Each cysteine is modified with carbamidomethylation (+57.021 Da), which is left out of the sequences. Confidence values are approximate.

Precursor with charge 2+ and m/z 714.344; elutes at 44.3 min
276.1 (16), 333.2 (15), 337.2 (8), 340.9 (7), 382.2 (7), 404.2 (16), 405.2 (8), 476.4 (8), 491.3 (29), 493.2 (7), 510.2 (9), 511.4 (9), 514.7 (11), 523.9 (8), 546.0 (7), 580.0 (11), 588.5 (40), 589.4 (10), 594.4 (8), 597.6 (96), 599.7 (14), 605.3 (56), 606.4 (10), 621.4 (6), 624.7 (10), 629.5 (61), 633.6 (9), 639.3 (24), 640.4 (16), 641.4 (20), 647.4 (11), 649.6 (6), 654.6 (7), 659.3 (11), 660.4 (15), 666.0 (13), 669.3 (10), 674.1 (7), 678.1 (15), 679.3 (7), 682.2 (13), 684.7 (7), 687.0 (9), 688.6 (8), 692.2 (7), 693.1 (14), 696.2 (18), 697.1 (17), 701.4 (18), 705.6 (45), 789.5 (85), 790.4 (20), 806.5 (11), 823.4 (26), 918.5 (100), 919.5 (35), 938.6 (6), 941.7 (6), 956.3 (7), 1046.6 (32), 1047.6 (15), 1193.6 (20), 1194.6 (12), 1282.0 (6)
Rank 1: none found

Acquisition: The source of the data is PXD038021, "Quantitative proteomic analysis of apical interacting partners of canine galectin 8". Species: Canis lupus familiaris. Sample conditions: treatment: GST-galectin 8 pull-down; extract: apical biotinylation and two-step affinity purification. The peptides come from proteins digested with trypsin. Run on LTQ Orbitrap Elite, fragmented with CID. The fragment scans are low resolution (about ±0.5 m/z).